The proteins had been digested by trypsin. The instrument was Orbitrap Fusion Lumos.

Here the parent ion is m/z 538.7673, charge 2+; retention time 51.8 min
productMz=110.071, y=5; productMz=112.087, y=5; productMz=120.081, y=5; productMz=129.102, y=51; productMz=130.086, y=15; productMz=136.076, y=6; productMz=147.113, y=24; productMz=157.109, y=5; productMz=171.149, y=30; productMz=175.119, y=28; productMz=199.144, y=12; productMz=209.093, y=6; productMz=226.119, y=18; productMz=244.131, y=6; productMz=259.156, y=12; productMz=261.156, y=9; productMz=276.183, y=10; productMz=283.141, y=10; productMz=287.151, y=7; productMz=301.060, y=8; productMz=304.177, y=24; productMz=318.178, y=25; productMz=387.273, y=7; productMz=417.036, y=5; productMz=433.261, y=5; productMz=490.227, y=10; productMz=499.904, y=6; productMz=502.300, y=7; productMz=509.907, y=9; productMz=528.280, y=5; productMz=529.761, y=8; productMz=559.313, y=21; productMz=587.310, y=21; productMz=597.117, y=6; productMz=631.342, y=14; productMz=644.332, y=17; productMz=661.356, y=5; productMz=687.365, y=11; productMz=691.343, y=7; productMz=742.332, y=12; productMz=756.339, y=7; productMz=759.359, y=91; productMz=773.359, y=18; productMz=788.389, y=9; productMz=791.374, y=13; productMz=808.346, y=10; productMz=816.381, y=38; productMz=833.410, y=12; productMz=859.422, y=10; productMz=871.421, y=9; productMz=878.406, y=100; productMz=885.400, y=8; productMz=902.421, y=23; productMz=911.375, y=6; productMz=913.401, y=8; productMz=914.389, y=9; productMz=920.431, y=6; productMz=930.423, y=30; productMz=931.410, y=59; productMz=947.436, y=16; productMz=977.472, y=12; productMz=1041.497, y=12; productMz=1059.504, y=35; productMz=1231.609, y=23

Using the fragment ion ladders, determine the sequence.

Charge 2+ and m/z 538.7673 put the neutral mass of the precursor at 1075.520 Da.

The y series is read from the C-terminus and starts from water plus a proton (19.018):
y1 147.113: +128.095 = K
y2 261.156: +114.043 = N
y3 318.178: +57.022 = G
y5 490.227: +172.049 = maybe D + G; order not shown
y7 773.359: +283.132 = maybe P + W; order not shown
y8 920.431: +147.072 = F
From the last y ion to the whole peptide (MH+): 156.10 = R

b series, N-terminal residue first, counted from a proton (1.007):
b2 304.177: +303.170 = maybe F + R; order not shown
b4 587.310: +283.133 = maybe P + W; order not shown
b5 644.332: +57.022 = G
b6 759.359: +115.027 = D
b7 816.381: +57.022 = G
b8 930.423: +114.042 = N
Last b ion to MH+ minus water: 128.09 = K

From these steps alone: RF[gap 283.133]GDGNK.

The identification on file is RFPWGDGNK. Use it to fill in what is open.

283.133 Da is PW, whose residues add up to 283.132.
Whole peptide: calculated 1075.520 Da, measured 1075.520.

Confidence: secure, 99%
Fragment matches:
- 112.087: immonium R-NH3
- 120.081: immonium F
- 129.102: y1-H2O
- 130.086: y1-NH3
- 147.113: y1
- 244.131: y2-NH3
- 261.156: y2
- 276.183: a2
- 287.151: b2-NH3
- 304.177: b2
- 318.178: y3
- 490.227: y5
- 529.761: prec-H2O²⁺
- 559.313: a4
- 587.310: b4
- 644.332: b5
- 742.332: b6-NH3
- 756.339: y7-NH3
- 759.359: b6
- 773.359: y7
- 788.389: a7
- 816.381: b7
- 902.421: y8-H2O
- 913.401: b8-NH3
- 920.431: y8
- 930.423: b8